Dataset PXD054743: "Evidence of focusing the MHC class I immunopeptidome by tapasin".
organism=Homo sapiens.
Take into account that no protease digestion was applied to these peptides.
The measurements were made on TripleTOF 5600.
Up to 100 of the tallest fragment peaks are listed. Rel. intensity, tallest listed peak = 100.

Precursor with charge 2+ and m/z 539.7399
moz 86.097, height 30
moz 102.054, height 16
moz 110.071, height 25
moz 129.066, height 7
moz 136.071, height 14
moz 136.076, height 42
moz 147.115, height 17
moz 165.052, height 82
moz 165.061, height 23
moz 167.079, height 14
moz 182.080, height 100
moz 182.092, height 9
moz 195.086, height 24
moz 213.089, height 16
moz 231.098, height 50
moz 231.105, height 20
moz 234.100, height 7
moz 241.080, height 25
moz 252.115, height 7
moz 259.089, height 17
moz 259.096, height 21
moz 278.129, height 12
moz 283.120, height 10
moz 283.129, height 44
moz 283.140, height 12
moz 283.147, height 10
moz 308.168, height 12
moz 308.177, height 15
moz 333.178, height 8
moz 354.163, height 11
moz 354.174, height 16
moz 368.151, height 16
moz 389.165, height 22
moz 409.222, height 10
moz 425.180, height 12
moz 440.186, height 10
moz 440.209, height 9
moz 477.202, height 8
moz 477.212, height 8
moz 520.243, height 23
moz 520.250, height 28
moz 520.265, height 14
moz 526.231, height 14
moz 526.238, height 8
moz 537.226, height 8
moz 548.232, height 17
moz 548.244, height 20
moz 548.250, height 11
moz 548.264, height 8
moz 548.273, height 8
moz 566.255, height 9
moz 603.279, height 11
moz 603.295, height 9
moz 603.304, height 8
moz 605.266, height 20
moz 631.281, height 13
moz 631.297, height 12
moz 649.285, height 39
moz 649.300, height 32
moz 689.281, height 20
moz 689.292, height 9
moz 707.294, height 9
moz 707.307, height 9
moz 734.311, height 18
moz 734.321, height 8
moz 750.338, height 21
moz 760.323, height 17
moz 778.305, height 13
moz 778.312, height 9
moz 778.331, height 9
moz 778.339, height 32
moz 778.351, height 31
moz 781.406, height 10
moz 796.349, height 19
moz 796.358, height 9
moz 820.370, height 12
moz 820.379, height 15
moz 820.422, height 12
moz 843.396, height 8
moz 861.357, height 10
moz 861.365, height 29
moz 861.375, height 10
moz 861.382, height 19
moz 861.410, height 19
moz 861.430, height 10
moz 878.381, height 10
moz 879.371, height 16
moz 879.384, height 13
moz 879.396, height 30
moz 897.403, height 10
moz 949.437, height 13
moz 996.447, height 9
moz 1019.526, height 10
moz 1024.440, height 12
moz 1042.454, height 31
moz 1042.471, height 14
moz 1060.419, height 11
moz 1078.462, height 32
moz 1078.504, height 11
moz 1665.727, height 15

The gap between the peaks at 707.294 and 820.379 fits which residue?
gap=113.085; residue=leucine or isoleucine (L/I); residue mass=113.084

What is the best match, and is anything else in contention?
EELGHTETY
Probability correct: 99%

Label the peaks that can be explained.
- y1, 182.080
- y2, 283.129
- y6, 707.294
- y7, 820.379
- y8, 949.437
- b2, 259.089
- b5, 566.255
- b7, 796.349
- b8, 897.403
- y6-H2O, 689.292
- b2-H2O, 241.080
- b3-H2O, 354.163
- b5-H2O, 548.244
- b6-H2O, 649.300
- b7-H2O, 778.339
- b8-H2O, 879.384
- a1, 102.054
- a2, 231.098
- parent, 1078.462
- internal LGH, 308.168
- internal GHTE, 425.180
- imm(L/I), 86.097
- imm(H), 110.071
- imm(Y), 136.076

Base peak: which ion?
You are looking at y1 at m/z 182.080, which corresponds to the last residue (Y), charge 1+.

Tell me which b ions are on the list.
b2, b5, b7 and b8.